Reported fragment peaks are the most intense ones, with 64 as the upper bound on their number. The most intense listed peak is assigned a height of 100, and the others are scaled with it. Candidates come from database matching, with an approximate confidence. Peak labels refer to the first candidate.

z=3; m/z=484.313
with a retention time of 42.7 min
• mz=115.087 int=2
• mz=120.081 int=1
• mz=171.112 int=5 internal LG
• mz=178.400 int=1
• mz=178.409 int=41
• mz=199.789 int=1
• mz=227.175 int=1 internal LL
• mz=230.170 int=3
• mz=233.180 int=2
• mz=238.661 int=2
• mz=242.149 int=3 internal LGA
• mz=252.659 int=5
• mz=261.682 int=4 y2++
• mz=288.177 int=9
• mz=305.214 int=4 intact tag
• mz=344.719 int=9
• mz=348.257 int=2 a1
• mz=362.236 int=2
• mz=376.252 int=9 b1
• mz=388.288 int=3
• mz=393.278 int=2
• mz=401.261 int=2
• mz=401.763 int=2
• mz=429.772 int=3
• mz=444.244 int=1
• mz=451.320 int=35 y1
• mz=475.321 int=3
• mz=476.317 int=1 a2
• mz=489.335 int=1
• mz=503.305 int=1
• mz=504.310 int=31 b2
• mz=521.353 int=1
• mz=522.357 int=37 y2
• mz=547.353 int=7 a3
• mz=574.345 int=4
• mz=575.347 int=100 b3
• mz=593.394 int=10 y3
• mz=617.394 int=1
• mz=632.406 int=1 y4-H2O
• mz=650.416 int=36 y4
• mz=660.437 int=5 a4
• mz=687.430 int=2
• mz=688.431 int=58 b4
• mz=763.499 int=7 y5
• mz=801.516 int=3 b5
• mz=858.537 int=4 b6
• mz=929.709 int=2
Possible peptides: {"(tmtpro)-AQALLGAAK(tmtpro)": "confident"}
Mods: a TMTpro tag on the N-terminus and a TMTpro tag on K9 | Monoisotopic mass: 1449.9164 Da | Precursor neutral mass: 1449.917 Da

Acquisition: Source species: Homo sapiens. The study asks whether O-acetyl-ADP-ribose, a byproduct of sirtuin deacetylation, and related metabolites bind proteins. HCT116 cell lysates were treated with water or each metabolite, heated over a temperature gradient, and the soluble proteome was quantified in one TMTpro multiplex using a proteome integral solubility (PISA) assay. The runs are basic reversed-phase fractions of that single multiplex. Sample conditions: strain: HCT116; material: cell lysate; extract: soluble fraction after 48-58 °C heat gradient; multiplexed treatments: water control, O-acetyl-ADP-ribose, ADP-ribose, nicotinamide, NAD, AMP (1 mM each). The proteins underwent trypsin digestion. Fragmentation: HCD; instrument: Orbitrap Fusion Lumos.